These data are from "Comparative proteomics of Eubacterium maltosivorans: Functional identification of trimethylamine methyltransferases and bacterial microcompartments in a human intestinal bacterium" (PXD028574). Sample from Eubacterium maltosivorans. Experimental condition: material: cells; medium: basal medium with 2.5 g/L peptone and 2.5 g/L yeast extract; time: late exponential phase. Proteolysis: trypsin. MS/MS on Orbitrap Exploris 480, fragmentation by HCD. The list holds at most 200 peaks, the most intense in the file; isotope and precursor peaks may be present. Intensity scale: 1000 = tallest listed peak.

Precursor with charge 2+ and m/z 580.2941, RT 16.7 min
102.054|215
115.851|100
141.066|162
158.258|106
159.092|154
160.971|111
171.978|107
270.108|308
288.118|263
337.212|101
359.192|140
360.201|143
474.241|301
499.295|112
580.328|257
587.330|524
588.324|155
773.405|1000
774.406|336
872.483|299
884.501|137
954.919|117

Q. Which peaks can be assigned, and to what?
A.
immonium E: 102.054
b2-H2O: 141.066
immonium W: 159.092
b3-H2O: 270.108
b3: 288.118
y3: 360.201
y4: 474.241
y5: 587.330
y6: 773.405
y6 isotope: 774.406
y7: 872.483

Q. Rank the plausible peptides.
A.
#1 GTEVWINGQR, probability 99%

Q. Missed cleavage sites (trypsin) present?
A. There are none.